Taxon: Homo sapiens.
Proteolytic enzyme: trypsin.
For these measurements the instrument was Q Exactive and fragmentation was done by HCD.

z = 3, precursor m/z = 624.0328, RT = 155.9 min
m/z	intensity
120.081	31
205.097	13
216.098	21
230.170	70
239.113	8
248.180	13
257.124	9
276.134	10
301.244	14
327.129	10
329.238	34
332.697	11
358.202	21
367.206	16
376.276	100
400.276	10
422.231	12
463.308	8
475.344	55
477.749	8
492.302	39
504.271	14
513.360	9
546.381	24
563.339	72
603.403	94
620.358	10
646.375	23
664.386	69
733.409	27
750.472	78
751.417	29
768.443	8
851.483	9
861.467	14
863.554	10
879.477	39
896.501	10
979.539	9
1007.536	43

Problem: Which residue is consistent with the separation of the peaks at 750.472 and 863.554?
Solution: The difference is 113.082, which corresponds to leucine or isoleucine (L/I), residue mass 113.084.

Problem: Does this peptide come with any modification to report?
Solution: Yes, record a TMT 6/10/11-plex tag on the N-terminus and a TMT 6/10/11-plex tag on K13.

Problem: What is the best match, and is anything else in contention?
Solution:
* [+229.1629]-VYATSQQIFGAVK[+229.1629]: 0.99

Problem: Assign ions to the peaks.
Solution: 376.276 (y(1)+ +K[+229.1629]) | 475.344 (y(2)+ +V) | 546.381 (y(3)+ +A) | 603.403 (y(4)+ +G) | 750.472 (y(5)+ +F) | 863.554 (y(6)+ +I) | 329.238 (b(1)+ +[+229.1629]-V) | 492.302 (b(2)+ +Y) | 563.339 (b(3)+ +A) | 664.386 (b(4)+ +T) | 751.417 (b(5)+ +S) | 879.477 (b(6)+ +Q) | 1007.536 (b(7)+ +Q) | 646.375 (b(4)-H2O+) | 733.409 (b(5)-H2O+) | 861.467 (b(6)-H2O+) | 301.244 (a(1)+) | 851.483 (a(6)+) | 979.539 (a(7)+) | 205.097 (internal-FG) | 216.098 (internal-SQ) | 257.124 (internal-QQ) | 276.134 (internal-FGA) | 120.081 (imm. F) | 230.170 (whole tag)

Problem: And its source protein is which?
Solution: MICOS complex subunit MIC27 (APOOL, Q6UXV4), residues 168 to 180.